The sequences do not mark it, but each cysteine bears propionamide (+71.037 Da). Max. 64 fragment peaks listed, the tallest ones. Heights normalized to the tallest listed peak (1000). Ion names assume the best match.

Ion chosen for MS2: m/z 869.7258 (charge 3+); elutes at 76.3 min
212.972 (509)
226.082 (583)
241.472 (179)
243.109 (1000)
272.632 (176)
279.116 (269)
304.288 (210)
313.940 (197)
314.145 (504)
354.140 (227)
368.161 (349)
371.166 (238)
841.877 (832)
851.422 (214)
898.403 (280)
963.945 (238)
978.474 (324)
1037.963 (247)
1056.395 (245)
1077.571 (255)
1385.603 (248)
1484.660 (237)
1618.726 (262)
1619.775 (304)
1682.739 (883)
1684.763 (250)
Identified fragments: b2-NH3 226.082, b2 243.109, int(FM) 279.116, b3 314.145, b4-NH3 354.140, int(GYF) 368.161, b4 371.166, y14^2 841.877, y15^2 898.403, y16^2 963.945, y12 1484.660, y14 1682.739
Best candidate: NQAGYFMLPTVITDVKDESCCM - 0.90
Precursor mass error: +1.2 ppm
Cleavages seen: 7 of 21
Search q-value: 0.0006
Protein match: 2-aminomuconic semialdehyde dehydrogenase (ALDH8A1, Q0P5F9)
Residues: 367-388
Species: Bos taurus
Termini: one end was not made by the enzyme

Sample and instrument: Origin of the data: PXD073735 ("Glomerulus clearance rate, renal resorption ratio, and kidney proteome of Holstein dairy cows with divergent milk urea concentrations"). Sample source (organism): Bos taurus. The peptides result from digestion with trypsin. The spectra were recorded on Q Exactive HF.